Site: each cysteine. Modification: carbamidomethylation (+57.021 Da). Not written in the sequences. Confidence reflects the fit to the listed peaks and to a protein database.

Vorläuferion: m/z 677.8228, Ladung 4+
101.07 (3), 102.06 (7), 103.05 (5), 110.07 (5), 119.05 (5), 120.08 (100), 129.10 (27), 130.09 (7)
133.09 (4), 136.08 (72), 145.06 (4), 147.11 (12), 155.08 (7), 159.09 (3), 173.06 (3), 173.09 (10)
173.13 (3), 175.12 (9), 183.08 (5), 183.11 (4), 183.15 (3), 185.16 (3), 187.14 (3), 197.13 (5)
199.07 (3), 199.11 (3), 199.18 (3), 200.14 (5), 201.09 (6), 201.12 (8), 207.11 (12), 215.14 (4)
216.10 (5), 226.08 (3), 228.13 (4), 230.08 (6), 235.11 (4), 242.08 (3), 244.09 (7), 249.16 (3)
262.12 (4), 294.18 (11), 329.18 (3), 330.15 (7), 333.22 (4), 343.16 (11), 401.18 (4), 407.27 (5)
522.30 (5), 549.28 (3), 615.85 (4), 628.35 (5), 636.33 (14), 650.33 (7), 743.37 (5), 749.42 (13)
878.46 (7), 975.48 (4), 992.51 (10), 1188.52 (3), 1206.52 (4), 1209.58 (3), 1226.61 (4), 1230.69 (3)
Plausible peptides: {"EAFAKVDTDGN[Deamidated]GYISFNELNDLFK": "90%"}
Theoretical neutral mass: 2707.2653 Da; Error: -1.2 ppm; Intensity explained: 82%; Bond coverage: 11 of 23; Organism: Homo sapiens; Stretches of unproven order: E1-A2, F3-G12, Y13-I14, S15-F16
Identified fragments:
y1: 147.11
y2: 294.18
y3: 407.27
y4: 522.30
y5: 636.33
y6: 749.42
y7: 878.46
y8: 992.51
y10: 1226.61
b2: 201.09
b12: 1206.52
y1-H2O: 129.10
y1-NH3: 130.09
y8-NH3: 975.48
y10-NH3: 1209.58
b2-H2O: 183.08
b3-H2O: 330.15
b4-H2O: 401.18
b6-H2O: 628.35
b7-H2O: 743.37
b12-H2O: 1188.52
a1: 102.06
a2: 173.09
int. DG-CO: 145.06
int. DG: 173.06
int. IS-CO: 173.13
int. IS-H2O: 183.11
int. AK: 200.14
int. IS: 201.12
int. SF-CO: 207.11
int. NE-CO: 216.10
int. NE-H2O: 226.08
int. LN: 228.13
int. ND: 230.08
int. SF: 235.11
int. NE: 244.09
int. FN: 262.12
int. LND: 343.16
imm. F: 120.08
imm. Y: 136.08

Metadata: Species: Homo sapiens. Conditions of this sample: material: peripheral blood mononuclear cells; treatment: inflammatory stimulation plus dexamethasone; extract: cytoplasmic proteins. For digestion, trypsin was used. Fragmentation was done with HCD.